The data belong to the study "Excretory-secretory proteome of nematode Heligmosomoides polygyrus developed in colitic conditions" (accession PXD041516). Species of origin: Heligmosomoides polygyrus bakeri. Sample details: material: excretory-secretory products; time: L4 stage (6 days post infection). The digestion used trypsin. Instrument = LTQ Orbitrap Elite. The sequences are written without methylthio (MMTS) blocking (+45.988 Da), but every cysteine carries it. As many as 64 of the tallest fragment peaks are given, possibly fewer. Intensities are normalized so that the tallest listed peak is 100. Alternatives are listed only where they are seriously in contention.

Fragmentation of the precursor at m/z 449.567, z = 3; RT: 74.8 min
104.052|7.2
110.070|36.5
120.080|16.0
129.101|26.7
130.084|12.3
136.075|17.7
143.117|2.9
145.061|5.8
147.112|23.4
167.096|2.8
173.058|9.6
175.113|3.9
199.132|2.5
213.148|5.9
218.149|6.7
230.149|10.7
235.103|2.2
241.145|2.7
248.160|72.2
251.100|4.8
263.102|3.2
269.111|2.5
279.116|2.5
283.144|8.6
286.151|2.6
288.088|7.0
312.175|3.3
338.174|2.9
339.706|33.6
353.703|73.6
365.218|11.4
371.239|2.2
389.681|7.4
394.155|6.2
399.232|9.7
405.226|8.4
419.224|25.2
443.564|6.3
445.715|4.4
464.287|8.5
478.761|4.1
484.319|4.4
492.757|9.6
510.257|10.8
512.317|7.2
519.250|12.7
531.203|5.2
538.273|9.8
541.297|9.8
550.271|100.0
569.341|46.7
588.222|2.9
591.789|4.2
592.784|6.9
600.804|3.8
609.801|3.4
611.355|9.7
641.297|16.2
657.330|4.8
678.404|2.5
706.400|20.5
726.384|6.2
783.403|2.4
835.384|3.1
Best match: RELLGHMFDTK
Estimated probability: 99%
Mods: none
Theoretical neutral mass: 1345.6813 Da
Matched intensity: 70%
Backbone bonds with an ion: 9 of 10
From protein: DNA-directed RNA polymerase (HPBE_LOCUS15579, A0A183G2N6)
Residues: 98-108
Observed mass: 1345.679 Da
What each peak is: 104.052: imm M, 110.070: imm H, 120.080: imm F, 129.101: y1-H2O, 130.084: y1-NH3, 147.112: y1, 230.149: y2-H2O, 248.160: y2, 263.102: int. FD, 279.116: int. MF, 286.151: b2, 353.703: b6++, 371.239: a3, 389.681: y6++, 399.232: b3, 419.224: b7++, 443.564: p-H2O+++, 492.757: b8++, 510.257: y4, 512.317: b4, 531.203: int. HMFD, 550.271: b9++, 569.341: b5, 591.789: b10-H2O++, 641.297: y5, 678.404: a6, 706.400: b6, 835.384: y7